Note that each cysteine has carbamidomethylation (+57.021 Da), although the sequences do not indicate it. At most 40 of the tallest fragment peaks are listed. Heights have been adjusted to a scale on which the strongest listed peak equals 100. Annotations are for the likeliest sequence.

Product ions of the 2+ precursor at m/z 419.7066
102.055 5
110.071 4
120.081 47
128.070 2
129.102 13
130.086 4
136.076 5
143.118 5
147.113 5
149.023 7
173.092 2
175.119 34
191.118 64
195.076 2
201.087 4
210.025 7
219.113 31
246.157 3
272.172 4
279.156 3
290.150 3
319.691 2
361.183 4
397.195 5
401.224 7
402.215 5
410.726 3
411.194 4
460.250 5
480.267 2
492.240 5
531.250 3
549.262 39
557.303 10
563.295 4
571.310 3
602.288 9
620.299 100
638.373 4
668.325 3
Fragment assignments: 175.119 = y1 +R; 492.240 = y4 +TSE; 549.262 = y5 +G; 620.299 = y6 +A; 219.113 = b2 +AF; 290.150 = b3 +A; 531.250 = y5-H2O; 602.288 = y6-H2O; 191.118 = a2; 411.194 = parent-NH3²⁺; 102.055 = immonium E; 120.081 = immonium F
Peptide call: AFAGTSER
Conf.: very likely
Alternatives: none
Modified residues: none
Elemental formula: C35H55N11O13
Calculated mass: 837.3981 Da
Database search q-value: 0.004
Order not shown by the fragments: A1-F2, T5-E7

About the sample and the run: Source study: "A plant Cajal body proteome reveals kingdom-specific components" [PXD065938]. Origin (species): Nicotiana benthamiana. Conditions of this sample: material: leaf nuclear fractions and isolated Cajal bodies; extract: fluorescence-activated sorted nuclei and particles, crosslink reversed; method: label-free, Orbitrap Exploris 480, top20 HCD; pooled peak list. Protease: trypsin. Fragment peaks have been charge-reduced to 1+ wherever their charge could be determined.